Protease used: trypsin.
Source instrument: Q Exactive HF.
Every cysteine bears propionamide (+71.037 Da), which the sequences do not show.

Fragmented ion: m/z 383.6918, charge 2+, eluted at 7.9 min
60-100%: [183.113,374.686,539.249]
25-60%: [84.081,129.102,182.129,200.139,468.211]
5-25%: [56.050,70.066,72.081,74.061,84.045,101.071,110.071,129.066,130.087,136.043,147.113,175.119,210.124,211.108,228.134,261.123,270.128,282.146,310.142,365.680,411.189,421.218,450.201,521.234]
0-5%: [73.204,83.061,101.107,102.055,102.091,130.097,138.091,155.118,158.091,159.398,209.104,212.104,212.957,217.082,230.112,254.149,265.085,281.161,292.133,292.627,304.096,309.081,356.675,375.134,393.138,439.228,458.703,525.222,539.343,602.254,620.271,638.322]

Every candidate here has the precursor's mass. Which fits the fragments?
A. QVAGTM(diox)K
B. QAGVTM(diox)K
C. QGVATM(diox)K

(A)
Number of matched b and y ions: 9 for A, 5 for B and 5 for C.

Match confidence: probable, 90%
Assigned peaks:
y1: 147.113
y2: 310.142
y3: 411.189
y4: 468.211
y5: 539.249
y5^2+: 270.128
y6: 638.322
b2: 228.134
b6: 620.271
y1-H2O: 129.102
y1-NH3: 130.087
y2-H2O: 292.133
y4-H2O: 450.201
y5-H2O: 521.234
y5-H2O^2+: 261.123
b2-H2O: 210.124
b2-NH3: 211.108
b3-H2O: 281.161
b3-NH3: 282.146
b5-H2O: 439.228
b6-H2O: 602.254
a1: 101.071
a2: 200.139
precursor-H2O^2+: 374.686
internal-AG: 129.066
internal-AGT-H2O: 212.104
internal-AGT: 230.112
internal-TM(diox): 265.085
V immonium: 72.081
T immonium: 74.061
Q-NH3 immonium: 84.045
K-NH3 immonium: 84.081
K immonium: 101.107